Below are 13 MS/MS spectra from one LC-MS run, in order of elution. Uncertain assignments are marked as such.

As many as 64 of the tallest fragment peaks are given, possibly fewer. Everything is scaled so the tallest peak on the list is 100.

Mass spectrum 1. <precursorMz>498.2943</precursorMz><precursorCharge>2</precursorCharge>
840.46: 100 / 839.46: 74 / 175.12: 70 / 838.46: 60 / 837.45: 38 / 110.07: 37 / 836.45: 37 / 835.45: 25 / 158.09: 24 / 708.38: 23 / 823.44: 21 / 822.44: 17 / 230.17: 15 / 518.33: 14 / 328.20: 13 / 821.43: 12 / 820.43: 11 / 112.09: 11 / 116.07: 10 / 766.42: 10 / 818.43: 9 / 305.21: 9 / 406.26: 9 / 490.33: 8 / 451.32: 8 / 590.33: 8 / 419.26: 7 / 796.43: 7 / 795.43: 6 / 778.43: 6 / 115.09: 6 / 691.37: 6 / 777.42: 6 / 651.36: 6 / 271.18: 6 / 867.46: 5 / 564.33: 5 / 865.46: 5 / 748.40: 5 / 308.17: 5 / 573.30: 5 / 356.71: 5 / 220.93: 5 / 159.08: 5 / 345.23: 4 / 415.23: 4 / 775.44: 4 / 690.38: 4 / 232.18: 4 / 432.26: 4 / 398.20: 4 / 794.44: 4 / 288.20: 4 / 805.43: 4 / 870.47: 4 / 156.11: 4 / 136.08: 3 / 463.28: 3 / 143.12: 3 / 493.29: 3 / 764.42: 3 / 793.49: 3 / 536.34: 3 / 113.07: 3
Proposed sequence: (tmtpro)-TGTSGLR
ID confidence: near certain
Close rivals: none in contention
Molecular formula: C35[13C]7H75N11[15N]2O14 | Order taken from the database: none
Ion assignments: y1 175.12, y1-NH3 158.09, b5 708.38, y3-NH3 328.20, Imm-R-NH3 112.09, whole tag 305.21, b1 406.26, y6 590.33, y2-NH3 271.18, b3 564.33, y6-NH3 573.30, y3 345.23, y4-NH3 415.23, b5-H2O 690.38, y4 432.26, y2 288.20, b2 463.28, a3 536.34

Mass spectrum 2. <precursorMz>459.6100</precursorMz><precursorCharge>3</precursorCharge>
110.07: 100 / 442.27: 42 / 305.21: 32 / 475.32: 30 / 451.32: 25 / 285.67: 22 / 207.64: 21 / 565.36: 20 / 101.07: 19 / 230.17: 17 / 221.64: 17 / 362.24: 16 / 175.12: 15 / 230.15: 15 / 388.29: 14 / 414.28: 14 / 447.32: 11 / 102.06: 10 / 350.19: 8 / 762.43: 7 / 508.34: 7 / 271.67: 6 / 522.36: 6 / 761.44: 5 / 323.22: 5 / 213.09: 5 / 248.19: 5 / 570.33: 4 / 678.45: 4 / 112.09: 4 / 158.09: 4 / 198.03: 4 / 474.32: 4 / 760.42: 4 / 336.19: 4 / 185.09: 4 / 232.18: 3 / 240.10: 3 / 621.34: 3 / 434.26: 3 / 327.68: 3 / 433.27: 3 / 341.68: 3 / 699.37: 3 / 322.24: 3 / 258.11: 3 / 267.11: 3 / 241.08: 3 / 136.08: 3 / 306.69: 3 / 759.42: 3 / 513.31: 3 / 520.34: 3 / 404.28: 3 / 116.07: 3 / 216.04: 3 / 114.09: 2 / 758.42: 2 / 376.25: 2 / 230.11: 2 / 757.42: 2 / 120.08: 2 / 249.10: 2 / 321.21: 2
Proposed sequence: (tmtpro)-HQEIGGK(tmtpro)
ID confidence: very likely
Close rivals: none in contention
Molecular formula: C48[13C]14H103N13[15N]4O17 | Order taken from the database: none
Ion assignments: Imm-H 110.07, b1 442.27, whole tag 305.21, y1 451.32, b2++ 285.67, y3 565.36, Imm-Q 101.07, b1++ 221.64, a1 414.28, Imm-E 102.06, b3++ 350.19, y2 508.34, b2 570.33, y4 678.45, internal QE-H2O 240.10, b3-NH3++ 341.68, b3 699.37, internal QE 258.11, internal QE-CO 230.11

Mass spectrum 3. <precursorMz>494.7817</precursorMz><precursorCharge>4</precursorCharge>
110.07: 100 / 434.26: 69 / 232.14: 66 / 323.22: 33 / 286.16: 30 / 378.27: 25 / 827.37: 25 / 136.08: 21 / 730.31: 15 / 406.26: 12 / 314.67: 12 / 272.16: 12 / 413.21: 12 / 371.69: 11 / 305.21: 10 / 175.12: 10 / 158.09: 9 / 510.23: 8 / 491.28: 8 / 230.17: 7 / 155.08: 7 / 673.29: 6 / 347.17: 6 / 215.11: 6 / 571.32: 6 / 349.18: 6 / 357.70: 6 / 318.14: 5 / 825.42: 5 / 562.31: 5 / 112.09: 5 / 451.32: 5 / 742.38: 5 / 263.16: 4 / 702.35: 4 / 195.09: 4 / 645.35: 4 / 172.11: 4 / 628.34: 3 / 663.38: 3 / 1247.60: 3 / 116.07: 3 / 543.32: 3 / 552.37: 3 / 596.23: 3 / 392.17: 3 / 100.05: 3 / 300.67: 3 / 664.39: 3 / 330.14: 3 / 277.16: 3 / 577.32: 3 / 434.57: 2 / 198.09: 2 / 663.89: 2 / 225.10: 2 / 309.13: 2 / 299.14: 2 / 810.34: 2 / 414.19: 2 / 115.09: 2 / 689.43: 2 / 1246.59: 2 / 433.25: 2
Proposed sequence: (tmtpro)-ADATVTTVHSHTK(tmtpro)
ID confidence: near certain
Close rivals: none in contention
Molecular formula: C73[13C]14H144N20[15N]4O27 | Order taken from the database: A1-D2, T4-S10
Ion assignments: Imm-H 110.07, whole tag 305.21, b2 491.28, b3 562.31, y1 451.32, b4-H2O 645.35, y2 552.37, y3 689.43

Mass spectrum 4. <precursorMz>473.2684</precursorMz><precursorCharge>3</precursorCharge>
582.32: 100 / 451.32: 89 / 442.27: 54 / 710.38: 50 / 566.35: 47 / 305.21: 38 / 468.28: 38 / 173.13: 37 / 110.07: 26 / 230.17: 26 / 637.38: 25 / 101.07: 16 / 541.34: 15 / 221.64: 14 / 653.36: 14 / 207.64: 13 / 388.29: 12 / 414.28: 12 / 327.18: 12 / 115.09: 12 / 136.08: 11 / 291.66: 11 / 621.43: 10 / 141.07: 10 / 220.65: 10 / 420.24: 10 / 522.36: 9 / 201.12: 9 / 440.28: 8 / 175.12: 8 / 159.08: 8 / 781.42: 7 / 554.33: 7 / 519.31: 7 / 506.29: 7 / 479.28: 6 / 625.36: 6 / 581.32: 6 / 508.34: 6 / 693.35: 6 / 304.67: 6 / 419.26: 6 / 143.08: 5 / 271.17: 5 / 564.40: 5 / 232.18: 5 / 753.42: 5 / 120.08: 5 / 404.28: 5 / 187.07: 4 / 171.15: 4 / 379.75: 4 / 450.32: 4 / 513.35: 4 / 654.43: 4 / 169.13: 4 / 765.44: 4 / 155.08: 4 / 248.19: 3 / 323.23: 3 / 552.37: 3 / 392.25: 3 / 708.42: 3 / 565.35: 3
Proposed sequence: (tmtpro)-YNAGAADK(tmtpro)
ID confidence: near certain
Close rivals: none in contention
Molecular formula: C50[13C]14H102N12[15N]4O19 | Order taken from the database: none
Ion assignments: b2 582.32, y1 451.32, b4 710.38, y2 566.35, whole tag 305.21, b1 468.28, y3 637.38, b3 653.36, internal AA-CO 115.09, Imm-Y 136.08, a1 440.28, internal AD-CO 159.08, b5 781.42, a2 554.33, a3 625.36, b4-NH3 693.35, internal AA 143.08, a5 753.42, internal AD 187.07, y5 765.44, y4 708.42

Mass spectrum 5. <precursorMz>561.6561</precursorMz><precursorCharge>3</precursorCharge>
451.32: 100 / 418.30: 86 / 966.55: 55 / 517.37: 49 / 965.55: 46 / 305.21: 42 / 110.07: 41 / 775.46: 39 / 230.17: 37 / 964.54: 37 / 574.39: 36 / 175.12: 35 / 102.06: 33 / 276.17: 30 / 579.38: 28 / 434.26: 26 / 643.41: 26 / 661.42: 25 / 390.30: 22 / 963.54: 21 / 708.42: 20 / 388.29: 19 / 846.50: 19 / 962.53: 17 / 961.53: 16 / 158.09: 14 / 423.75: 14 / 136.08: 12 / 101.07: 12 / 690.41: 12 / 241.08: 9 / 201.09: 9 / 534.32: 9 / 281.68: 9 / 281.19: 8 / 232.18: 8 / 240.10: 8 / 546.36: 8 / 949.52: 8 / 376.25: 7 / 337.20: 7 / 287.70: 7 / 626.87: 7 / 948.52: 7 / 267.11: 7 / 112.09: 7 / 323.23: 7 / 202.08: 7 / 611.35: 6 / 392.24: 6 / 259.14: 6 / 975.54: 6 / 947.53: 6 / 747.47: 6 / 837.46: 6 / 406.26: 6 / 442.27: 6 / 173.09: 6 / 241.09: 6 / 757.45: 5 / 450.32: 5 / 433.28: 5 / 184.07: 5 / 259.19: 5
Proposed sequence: (tmtpro)-IVGSNAEEQK(tmtpro)
ID confidence: near certain
Close rivals: none in contention
Molecular formula: C60[13C]14H125N15[15N]4O24 | Order taken from the database: none
Ion assignments: y1 451.32, b1 418.30, b2 517.37, whole tag 305.21, b5 775.46, b3 574.39, Imm-E 102.06, y2 579.38, b4-H2O 643.41, b4 661.42, a1 390.30, y3 708.42, b6 846.50, Imm-Q 101.07, y3-H2O 690.41, internal AE 201.09, y2-NH3++ 281.68, internal SN 202.08, b7 975.54, a5 747.47, y4 837.46, internal AE-CO 173.09, b5-H2O 757.45, internal SN-H2O 184.07

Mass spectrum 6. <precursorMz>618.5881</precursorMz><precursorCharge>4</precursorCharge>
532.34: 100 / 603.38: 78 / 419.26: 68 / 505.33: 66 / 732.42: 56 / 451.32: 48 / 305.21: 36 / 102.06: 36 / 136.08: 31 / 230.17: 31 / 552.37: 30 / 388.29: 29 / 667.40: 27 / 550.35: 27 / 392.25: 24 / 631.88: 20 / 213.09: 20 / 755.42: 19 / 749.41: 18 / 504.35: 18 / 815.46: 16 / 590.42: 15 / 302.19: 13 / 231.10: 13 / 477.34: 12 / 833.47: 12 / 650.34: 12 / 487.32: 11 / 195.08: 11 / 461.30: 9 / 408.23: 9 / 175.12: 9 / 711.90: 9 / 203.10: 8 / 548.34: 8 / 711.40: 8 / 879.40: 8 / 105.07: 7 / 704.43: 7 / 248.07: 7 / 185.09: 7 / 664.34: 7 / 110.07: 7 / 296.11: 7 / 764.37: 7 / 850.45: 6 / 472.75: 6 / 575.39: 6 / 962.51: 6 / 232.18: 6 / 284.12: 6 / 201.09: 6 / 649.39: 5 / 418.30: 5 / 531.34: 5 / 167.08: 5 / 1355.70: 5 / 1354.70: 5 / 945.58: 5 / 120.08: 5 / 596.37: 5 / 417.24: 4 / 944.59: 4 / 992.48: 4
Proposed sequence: (tmtpro)-NLAETESC(cam)YK(tmtpro)DTK(tmtpro)
ID confidence: near certain
Close rivals: none in contention
Molecular formula: C88[13C]21H178N20[15N]6O35S | Order taken from the database: none
Ion assignments: b2 532.34, b3 603.38, b1 419.26, b4 732.42, y1 451.32, whole tag 305.21, Imm-E 102.06, Imm-Y 136.08, y2 552.37, y3 667.40, y4++ 550.35, y5++ 631.88, internal ET-H2O 213.09, y7++ 755.42, a2 504.35, b5-H2O 815.46, internal ET 231.10, b5 833.47, y6++ 711.90, internal ET-CO 203.10, internal K(tmtpro)D 548.34, internal YK(tmtpro)D 711.40, a4 704.43, internal SC(cam) 248.07, a3 575.39, b6 962.51, internal AE 201.09, y3-H2O 649.39, internal YK(tmtpro) 596.37

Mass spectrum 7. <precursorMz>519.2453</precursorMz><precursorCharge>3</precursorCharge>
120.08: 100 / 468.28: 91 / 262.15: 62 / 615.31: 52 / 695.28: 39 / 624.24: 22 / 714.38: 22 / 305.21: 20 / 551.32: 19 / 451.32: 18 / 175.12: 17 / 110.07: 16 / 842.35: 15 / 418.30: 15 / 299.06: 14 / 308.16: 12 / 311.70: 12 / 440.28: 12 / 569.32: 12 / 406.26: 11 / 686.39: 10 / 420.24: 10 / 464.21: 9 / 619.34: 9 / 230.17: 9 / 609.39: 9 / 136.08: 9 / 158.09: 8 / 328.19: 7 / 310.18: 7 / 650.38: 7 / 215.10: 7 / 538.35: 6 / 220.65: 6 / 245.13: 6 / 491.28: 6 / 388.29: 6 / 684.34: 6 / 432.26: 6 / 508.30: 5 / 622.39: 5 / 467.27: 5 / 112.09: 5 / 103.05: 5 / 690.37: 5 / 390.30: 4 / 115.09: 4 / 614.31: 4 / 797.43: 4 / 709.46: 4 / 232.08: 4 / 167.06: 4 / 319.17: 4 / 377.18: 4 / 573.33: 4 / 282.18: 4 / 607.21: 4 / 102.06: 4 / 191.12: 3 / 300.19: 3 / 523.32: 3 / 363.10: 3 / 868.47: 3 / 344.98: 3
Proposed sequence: (tmtpro)-YM(ox)VFAC(cam)SDSR
ID confidence: near certain
Close rivals: none in contention
Molecular formula: C60[13C]7H103N15[15N]2O21S2 | Order taken from the database: none
Ion assignments: Imm-F 120.08, b1 468.28, y2 262.15, b2 615.31, y6 695.28, y5 624.24, b3 714.38, whole tag 305.21, b2-CH4SO 551.32, y1 175.12, y7 842.35, a1 440.28, a3 686.39, y4 464.21, Imm-Y 136.08, y1-NH3 158.09, b3-CH4SO 650.38, y2-NH3 245.13, Imm-R-NH3 112.09, internal AC(cam) 232.08, y3 377.18, y5-NH3 607.21, internal C(cam)SD 363.10
Further peaks fit a co-eluting peptide: (tmtpro)-DAQAALDHLSGR, charge 3, m/z 519.95; its peaks: y3 319.17, y4 432.26, b2 491.28, y5 569.32, b3 619.34, y6 684.34, b4 690.37, y7 797.43, y8 868.47

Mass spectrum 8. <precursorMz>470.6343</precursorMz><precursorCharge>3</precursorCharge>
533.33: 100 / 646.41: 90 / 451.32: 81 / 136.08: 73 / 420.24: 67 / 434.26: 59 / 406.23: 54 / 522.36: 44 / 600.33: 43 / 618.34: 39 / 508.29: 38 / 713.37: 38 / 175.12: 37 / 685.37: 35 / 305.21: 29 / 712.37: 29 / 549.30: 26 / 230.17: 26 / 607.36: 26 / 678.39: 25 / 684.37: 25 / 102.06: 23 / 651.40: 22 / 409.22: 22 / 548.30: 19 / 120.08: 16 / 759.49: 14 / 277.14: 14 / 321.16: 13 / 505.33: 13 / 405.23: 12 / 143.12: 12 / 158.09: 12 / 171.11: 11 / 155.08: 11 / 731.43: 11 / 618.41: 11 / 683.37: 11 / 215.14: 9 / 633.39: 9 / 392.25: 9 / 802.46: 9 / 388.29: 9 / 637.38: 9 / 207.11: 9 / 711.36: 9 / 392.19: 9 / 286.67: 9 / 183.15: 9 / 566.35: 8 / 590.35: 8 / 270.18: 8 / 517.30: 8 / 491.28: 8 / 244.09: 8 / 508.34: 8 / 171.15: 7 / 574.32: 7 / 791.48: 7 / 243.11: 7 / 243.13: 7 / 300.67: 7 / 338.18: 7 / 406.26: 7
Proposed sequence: (tmtpro)-EVLLEAK(tmtpro)
ID confidence: very likely
Close rivals: none in contention
Molecular formula: C52[13C]14H114N10[15N]4O18 | Order taken from the database: none
Ion assignments: b2 533.33, b3 646.41, y1 451.32, b1 434.26, y2 522.36, whole tag 305.21, Imm-E 102.06, y3 651.40, b4 759.49, a2 505.33, a3 618.41, y3-H2O 633.39, a1 406.26

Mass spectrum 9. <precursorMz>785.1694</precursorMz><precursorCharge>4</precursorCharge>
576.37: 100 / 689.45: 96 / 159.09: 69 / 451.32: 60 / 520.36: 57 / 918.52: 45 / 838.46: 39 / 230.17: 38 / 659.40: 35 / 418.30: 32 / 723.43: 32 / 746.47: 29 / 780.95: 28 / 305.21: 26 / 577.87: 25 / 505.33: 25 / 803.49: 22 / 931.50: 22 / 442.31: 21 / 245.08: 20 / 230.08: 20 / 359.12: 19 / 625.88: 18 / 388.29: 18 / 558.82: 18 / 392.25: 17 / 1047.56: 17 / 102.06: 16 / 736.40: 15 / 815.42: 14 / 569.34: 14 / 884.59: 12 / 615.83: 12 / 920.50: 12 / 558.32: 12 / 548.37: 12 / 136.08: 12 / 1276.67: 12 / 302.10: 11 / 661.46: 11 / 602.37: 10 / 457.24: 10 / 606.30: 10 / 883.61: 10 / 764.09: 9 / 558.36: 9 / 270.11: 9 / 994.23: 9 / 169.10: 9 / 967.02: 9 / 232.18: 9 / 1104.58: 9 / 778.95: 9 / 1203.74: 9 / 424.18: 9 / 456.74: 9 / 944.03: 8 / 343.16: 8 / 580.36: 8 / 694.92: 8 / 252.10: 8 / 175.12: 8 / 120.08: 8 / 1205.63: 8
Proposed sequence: (tmtpro)-LSAIGGDEGTAWDDGAYDGVK(tmtpro)K(tmtpro)
ID confidence: near certain
Close rivals: none in contention
Molecular formula: C120[13C]21H220N28[15N]6O45 | Order taken from the database: G19-V20
Ion assignments: b3 576.37, b4 689.45, Imm-W 159.09, y1 451.32, y4++ 520.36, b7 918.52, y10++ 838.46, y6++ 659.40, b1 418.30, y8++ 723.43, b5 746.47, y9++ 780.95, whole tag 305.21, y5++ 577.87, b2 505.33, b6 803.49, y11++ 931.50, y2++ 442.31, internal DE 245.08, internal GGD 230.08, internal GGDE 359.12, b8 1047.56, Imm-E 102.06, a3 548.37, Imm-Y 136.08, b11 1276.67, internal GDE 302.10, a4 661.46, b3-H2O 558.36, y12++ 967.02, b9 1104.58, internal IGGD 343.16, y7++ 694.92, b10 1205.63

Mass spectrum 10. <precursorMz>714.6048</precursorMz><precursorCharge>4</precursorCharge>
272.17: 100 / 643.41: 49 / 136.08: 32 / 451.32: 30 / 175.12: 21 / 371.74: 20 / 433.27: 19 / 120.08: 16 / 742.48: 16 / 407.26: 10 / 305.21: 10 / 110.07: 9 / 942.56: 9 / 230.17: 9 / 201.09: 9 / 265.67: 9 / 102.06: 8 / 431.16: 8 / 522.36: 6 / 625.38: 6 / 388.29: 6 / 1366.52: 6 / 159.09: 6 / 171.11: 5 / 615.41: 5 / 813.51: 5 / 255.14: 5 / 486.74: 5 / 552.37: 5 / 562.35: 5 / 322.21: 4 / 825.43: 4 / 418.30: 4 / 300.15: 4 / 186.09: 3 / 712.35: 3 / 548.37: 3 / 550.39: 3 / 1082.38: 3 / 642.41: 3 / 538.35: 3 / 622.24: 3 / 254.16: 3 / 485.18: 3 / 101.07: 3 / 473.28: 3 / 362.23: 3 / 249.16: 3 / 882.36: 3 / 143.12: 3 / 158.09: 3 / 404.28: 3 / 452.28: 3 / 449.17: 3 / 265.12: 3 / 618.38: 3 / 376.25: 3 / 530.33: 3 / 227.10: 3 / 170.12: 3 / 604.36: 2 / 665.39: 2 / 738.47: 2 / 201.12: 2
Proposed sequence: (tmtpro)-GAPIVAEYLGGAVNC(cam)DAHHMTDPR
ID confidence: very likely
Close rivals: none in contention
Molecular formula: C116[13C]7H192N34[15N]2O38S2 | Order taken from the database: Y8-D22
Ion assignments: y2 272.17, b4 643.41, Imm-Y 136.08, y1 175.12, b2 433.27, b5 742.48, whole tag 305.21, Imm-H 110.07, b7 942.56, internal AE 201.09, Imm-E 102.06, internal VA 171.11, a4 615.41, b6 813.51, y2-NH3 255.14, internal VAE 300.15, internal GGA 186.09, y2-H2O 254.16, internal HMTD 485.18, b1 362.23, internal VA-CO 143.12, y1-NH3 158.09, b3 530.33

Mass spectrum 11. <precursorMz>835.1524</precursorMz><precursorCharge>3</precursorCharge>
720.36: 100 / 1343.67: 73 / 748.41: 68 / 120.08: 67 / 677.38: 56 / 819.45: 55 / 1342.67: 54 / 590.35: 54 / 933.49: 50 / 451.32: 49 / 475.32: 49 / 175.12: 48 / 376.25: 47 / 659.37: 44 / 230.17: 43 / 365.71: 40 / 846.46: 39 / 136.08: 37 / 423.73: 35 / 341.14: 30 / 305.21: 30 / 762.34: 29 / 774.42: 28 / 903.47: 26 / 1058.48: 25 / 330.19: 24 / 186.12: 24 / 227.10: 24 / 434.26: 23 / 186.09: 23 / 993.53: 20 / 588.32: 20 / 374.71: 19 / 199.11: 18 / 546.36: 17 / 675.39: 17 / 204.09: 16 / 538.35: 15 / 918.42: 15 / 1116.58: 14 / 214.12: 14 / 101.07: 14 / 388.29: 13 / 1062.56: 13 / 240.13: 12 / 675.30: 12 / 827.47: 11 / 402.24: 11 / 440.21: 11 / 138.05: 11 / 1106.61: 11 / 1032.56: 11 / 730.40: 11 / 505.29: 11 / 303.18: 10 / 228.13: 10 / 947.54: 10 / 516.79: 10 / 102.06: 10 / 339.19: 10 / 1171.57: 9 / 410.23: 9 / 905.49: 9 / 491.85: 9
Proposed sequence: (tmtpro)-EASELIDSIGSDVK(tmtpro)K(tmtpro)
ID confidence: very likely
Close rivals: none in contention
Molecular formula: C91[13C]21H190N20[15N]6O36 | Order taken from the database: S3-I6, S8-D12, V13-K14
Ion assignments: y1 451.32, whole tag 305.21, b1 434.26, b7 1062.56, b2 505.29, b6 947.54, Imm-E 102.06, y3++ 491.85
Further peaks fit a co-eluting peptide: (tmtpro)-AVDSAANVQPENVESVWNLR, charge 3, m/z 834.77; its peaks: y1 175.12, y3 402.24, b2 475.32, y4 588.32, b3 590.35, b4 677.38, b5 748.41, y6 774.42, b6 819.45, y7 903.47, b7 933.49, b8 1032.56, y9 1116.58, y11 1342.67

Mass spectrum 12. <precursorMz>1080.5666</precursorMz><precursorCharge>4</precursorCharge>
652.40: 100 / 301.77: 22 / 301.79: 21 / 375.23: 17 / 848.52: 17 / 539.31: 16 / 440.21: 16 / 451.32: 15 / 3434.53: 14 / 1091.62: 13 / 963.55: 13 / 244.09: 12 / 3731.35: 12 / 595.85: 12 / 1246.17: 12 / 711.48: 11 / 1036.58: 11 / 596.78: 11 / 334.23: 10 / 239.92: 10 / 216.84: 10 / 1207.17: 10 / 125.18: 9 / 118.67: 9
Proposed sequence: (tmtpro)-AYIPVDQVINGEEVDQWVEILDNDRNPIQGGSK(tmtpro)
ID confidence: toss-up
Close rivals: none in contention
Ion assignments: b3 652.40, b5 848.52, b2 539.31, internal PVDQ 440.21, y1 451.32, b7 1091.62, b6 963.55, internal DQ 244.09

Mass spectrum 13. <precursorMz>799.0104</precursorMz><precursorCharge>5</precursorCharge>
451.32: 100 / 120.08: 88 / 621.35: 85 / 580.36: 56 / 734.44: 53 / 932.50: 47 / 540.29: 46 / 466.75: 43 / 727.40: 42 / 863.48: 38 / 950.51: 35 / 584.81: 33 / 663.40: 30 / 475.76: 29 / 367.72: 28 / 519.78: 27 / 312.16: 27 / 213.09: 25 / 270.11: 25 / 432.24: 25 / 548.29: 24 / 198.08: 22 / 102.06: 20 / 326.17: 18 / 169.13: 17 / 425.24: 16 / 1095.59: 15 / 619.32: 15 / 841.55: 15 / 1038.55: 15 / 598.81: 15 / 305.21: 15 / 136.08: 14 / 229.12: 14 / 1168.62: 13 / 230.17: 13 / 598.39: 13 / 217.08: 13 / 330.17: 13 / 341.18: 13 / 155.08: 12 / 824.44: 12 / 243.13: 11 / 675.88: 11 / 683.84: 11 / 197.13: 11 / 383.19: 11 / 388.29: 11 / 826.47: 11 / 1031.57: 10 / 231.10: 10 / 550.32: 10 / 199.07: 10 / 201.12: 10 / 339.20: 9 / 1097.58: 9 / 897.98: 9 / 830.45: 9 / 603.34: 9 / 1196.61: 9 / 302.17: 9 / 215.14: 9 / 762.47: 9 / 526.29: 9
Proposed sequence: (tmtpro)-SASAIESFASELVESSAGPVEVTELTGPDVM(ox)EK(tmtpro)
ID confidence: very likely
Close rivals: none in contention
Molecular formula: C160[13C]14H282N36[15N]4O63S | Taxon: Arabidopsis thaliana | Order taken from the database: S1-S3, S10-L25, P28-D29
Ion assignments: y1 451.32, Imm-F 120.08, b4 621.35, y2 580.36, b5 734.44, b7-H2O 932.50, y3 727.40, b6 863.48, b7 950.51, y3-CH4SO 663.40, y6++ 519.78, internal PDV 312.16, internal PD 213.09, internal GPD 270.11, y7++ 548.29, Imm-E 102.06, internal PVE 326.17, internal PV-CO 169.13, internal PVEV 425.24, y6 1038.55, y8++ 598.81, whole tag 305.21, internal VE 229.12, b9 1168.62, internal ES 217.08, internal IES 330.17, internal GP 155.08, internal IE 243.13, internal PV 197.13, internal GPVE 383.19, y4 826.47, y7-CH4SO 1031.57, internal TE 231.10, b3 550.32, internal ES-H2O 199.07, internal VT 201.12, b8 1097.58, b4-H2O 603.34, y8 1196.61, internal LT 215.14, y4-CH4SO 762.47, internal PVEVT 526.29

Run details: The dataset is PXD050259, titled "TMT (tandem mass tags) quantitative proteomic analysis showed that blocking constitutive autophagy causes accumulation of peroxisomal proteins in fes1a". Sample source (organism): Arabidopsis thaliana. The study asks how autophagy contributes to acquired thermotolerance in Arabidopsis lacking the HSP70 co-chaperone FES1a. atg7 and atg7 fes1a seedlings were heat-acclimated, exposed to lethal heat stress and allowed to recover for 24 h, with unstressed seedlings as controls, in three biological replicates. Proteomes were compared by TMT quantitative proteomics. Nine-day-old seedlings were lysed in SDT buffer, digested with trypsin by FASP, and 100 µg peptides per sample were TMT-labelled. The pooled peptides were fractionated and analysed by LC-MS/MS on a Q Exactive HF. Sample details: material: seedlings; medium: MS solid medium. Protein digestion was performed with trypsin. The fragmentation method was HCD, and the measurements were made on Q Exactive HF.